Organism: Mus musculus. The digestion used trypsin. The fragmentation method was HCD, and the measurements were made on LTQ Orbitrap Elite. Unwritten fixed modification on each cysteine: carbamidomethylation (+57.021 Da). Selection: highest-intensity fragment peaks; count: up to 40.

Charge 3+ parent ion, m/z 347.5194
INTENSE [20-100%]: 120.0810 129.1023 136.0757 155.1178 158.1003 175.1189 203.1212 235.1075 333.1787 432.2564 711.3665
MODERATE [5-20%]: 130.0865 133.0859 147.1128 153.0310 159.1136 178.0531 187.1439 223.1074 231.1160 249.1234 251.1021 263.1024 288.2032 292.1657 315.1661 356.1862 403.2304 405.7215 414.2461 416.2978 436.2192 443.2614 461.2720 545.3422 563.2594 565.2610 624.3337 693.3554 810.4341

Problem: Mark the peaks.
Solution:
a2	203.1212
y6	711.3665
y1-H2O	129.1023
y3	333.1787
imm(Y)	136.0757
y4	461.2720
y5	624.3337
b2	231.1160
y7	810.4341
y1	147.1128
y6++	356.1862
y7++	405.7215
y1-NH3	130.0865
int(SY-CO)	223.1074
y6-H2O	693.3554
int(YK)	292.1657
int(SY)	251.1021
int(SYKG)	436.2192
y4-H2O	443.2614
y3-H2O	315.1661

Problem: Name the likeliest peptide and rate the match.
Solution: {"VMVSYKGEK": "99%"}

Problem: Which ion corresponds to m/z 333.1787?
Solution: Peak at m/z 333.1787, assigned y3: the last 3 residues (GEK), charge 1+.

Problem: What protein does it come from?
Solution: Heat shock 70 kDa protein 1-like (Hspa1l, P16627), residues 105 to 113 (shared; other genes: 2).

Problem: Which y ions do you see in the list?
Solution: y1, y3, y4, y5, y6 and y7.